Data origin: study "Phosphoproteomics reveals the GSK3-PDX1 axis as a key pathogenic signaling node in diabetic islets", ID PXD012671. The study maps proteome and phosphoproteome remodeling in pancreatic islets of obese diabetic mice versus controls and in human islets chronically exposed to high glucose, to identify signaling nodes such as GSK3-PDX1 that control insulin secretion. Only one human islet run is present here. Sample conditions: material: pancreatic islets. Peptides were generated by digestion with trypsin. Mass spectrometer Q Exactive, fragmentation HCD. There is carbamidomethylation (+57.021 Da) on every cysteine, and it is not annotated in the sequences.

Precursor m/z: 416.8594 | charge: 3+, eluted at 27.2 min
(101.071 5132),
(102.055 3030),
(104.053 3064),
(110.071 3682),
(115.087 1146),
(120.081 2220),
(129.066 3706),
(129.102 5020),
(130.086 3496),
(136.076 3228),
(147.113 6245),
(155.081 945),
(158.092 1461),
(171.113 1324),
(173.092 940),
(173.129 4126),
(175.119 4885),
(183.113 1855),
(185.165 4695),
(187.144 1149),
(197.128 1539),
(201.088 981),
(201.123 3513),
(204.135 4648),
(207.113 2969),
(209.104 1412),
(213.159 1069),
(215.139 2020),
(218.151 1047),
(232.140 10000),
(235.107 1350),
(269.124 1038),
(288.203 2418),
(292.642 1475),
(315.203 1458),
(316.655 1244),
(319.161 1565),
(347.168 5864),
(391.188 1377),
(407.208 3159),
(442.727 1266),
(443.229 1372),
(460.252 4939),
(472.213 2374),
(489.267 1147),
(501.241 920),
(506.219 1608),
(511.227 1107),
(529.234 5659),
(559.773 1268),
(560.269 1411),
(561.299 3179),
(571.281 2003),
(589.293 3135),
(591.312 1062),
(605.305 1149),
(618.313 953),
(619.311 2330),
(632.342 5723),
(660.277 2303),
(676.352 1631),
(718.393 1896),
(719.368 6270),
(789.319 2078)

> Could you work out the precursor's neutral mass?
Subtract 1.00728 from the m/z and multiply the result by 3: 1247.556 Da.

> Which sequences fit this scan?
ERAN(deam)GMELDGR (confidence 95%)

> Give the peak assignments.
102.055 → a1
104.053 → immonium M
158.092 → y1-17
175.119 → y1
232.140 → y2
269.124 → b2-17
347.168 → y3
443.229 → y4-17
460.252 → y4
472.213 → b4
501.241 → a5
511.227 → b5-18
529.234 → b5
560.269 → y10^2
571.281 → y5-18
589.293 → y5
660.277 → b6
789.319 → b7

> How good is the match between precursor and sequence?
The calculated m/z equals 416.8594; accordingly, the error equals -0.1 ppm.

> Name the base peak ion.
Identity of m/z 232.140: y2 - the last 2 residues (GR), charge 1+.

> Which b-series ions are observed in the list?
b4, b5, b6 and b7.

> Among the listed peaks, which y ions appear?
y1, y2, y3, y4, y5 and y10.